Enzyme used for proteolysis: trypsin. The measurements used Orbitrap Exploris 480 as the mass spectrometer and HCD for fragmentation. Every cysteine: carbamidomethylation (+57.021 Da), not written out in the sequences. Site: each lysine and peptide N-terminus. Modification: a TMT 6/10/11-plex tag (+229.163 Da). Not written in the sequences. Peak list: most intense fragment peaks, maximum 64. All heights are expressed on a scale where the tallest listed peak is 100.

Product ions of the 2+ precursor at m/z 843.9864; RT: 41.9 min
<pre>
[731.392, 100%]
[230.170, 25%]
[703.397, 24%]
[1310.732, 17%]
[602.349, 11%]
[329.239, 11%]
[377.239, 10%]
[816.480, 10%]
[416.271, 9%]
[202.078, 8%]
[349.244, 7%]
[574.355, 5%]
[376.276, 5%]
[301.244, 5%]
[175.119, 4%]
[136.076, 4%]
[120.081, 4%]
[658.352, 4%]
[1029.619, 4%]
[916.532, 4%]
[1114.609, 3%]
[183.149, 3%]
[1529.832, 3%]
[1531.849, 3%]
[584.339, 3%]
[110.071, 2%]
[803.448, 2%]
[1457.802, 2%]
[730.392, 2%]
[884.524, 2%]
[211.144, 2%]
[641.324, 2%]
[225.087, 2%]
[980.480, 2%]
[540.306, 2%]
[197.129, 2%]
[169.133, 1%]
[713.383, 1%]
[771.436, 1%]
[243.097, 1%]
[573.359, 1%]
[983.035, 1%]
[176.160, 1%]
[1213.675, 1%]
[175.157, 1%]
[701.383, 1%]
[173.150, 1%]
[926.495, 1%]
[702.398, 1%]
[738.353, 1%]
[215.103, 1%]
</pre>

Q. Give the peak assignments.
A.
175.119 y1
658.352 y6
771.436 y7
884.524 y8
1114.609 y10
1213.675 y11
1310.732 y12
377.239 b1
573.359 b3
803.448 b5
916.532 b6
1029.619 b7
641.324 y6-NH3
349.244 a1
540.306 internal PVTEL
120.081 imm. F
230.170 tag ion

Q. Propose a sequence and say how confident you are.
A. FPVTELIPVASER
Reliability: firm, 99%

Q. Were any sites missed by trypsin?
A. No missed cleavages.

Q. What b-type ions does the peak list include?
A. b1, b3, b5, b6 and b7.